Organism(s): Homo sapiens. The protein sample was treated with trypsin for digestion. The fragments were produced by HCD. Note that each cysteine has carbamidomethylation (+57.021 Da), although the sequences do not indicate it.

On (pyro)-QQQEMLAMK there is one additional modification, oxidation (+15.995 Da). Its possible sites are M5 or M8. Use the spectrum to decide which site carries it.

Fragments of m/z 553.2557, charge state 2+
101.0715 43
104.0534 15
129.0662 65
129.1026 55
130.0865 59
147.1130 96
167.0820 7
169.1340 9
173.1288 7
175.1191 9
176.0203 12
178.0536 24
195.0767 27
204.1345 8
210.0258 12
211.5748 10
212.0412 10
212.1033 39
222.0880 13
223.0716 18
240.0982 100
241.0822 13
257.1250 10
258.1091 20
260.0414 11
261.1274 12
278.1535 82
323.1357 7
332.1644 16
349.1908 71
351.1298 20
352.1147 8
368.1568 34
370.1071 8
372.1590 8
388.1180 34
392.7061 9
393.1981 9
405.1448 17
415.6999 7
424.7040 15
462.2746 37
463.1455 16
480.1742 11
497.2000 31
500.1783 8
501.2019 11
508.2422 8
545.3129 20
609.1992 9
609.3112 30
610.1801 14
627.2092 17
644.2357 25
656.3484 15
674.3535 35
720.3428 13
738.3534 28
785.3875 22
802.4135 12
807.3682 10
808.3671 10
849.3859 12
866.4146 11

Modified at M5: (pyro)-QQQEM(ox)LAMK. Checked against y2+ at 278.1535, y3+ at 349.1908 and y4+ at 462.2746: M5 fits, no fit for M8.

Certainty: 99%
Labelled peaks:
240.0982  b2+
147.1130  y1+
278.1535  y2+
349.1908  y3+
130.0865  y1-NH3+
129.1026  y1-H2O+
101.0715  imm. Q
212.1033  a2+
462.2746  y4+
674.3535  y6-CH4SO+
368.1568  b3+
497.2000  b4+
609.3112  y5+
738.3534  y6+
644.2357  b5+
545.3129  y5-CH4SO+
351.1298  b3-NH3+
258.1091  QE internal
223.0716  b2-NH3+
627.2092  b5-NH3+
405.1448  QEM(ox) internal
332.1644  y3-NH3+
424.7040  y7-H2O++
104.0534  imm. M
720.3428  y6-H2O+
222.0880  b2-H2O+
261.1274  y2-NH3+
849.3859  y7-NH3+
802.4135  y7-CH4SO+
480.1742  b4-NH3+
866.4146  y7+
257.1250  QQ internal